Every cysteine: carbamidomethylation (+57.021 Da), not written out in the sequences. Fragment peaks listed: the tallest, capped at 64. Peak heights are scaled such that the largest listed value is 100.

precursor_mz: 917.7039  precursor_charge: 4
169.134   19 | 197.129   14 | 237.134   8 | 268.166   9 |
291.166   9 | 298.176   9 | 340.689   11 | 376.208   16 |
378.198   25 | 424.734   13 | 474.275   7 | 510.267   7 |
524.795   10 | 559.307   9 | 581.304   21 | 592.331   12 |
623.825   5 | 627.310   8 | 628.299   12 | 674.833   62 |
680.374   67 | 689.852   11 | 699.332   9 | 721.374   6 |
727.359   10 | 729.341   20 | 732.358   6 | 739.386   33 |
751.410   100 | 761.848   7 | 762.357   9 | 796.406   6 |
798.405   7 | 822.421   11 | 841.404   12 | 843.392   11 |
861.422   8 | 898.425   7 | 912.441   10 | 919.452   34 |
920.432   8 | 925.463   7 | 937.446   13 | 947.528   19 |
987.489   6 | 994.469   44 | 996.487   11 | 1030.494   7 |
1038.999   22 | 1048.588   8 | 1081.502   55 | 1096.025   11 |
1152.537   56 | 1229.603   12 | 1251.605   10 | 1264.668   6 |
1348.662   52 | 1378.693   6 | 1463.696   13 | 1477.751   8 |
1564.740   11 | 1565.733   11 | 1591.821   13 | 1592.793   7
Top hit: HVSSVAVAPVTSENVNPASSGITDPVASGDTETLSSGK
ID confidence: 99%
Modified residues: none | Molecular formula: C153H251N43O61 | Monoisotopic mass: 3666.7861 Da | Mass error: +0.1 ppm | Intensity explained: 80% | Protein: G protein-regulated inducer of neurite outgrowth 1 (Gprin1, A0A8I6AJM0) | Position in protein: 251-288 | Stretches of unproven order: H1-V2, S3-V5, S12-N14, P17-I22, T33-L34, S36-K38
Peaks accounted for: y3 +SGK (291.166); y4 +S (378.198); y6 +TL (592.331); y7 +E (721.374); y8 +T (822.421); y9 +D (937.446); y10 +G (994.469); y11 +S (1081.502); y12 +A (1152.537); y13 +V (1251.605); y14 +P (1348.662); y14^2 (674.833); y15 +D (1463.696); y16 +T (1564.740); y22^2 (1038.999); y23^2 +N (1096.025); b2 +HV (237.134); b5 +SSV (510.267); b6 +A (581.304); b7 +V (680.374); b7^2 (340.689); b8 +A (751.410); b8^2 (376.208); b9^2 +P (424.734); b10 +V (947.528); b10^2 (474.275); b11 +T (1048.588); b11^2 (524.795); b14 +SEN (1378.693); b14^2 (689.852); b15 +V (1477.751); b15^2 (739.386); b16 +N (1591.821); b16^2 (796.406); y9-NH3 (920.432); y22-NH3^2 (1030.494); b12-H2O^2 (559.307); b13-H2O^2 (623.825); b21-NH3^2 (987.489); internal PV-CO (169.134); internal PV (197.129); internal VAP (268.166); internal PVT (298.176); y16 iso1 (1565.733)

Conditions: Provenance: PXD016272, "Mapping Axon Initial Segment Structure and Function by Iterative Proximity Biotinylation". The material is from Rattus norvegicus. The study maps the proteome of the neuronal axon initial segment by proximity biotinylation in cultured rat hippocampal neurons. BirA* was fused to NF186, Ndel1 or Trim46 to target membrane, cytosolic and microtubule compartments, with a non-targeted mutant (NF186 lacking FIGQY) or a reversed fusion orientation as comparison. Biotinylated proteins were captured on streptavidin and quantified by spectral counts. Recorded for this sample: strain: Sprague-Dawley; material: primary hippocampal neurons; extract: streptavidin pull-down of biotinylated proteins. The enzyme used for digestion was trypsin. Fragmentation was done with HCD.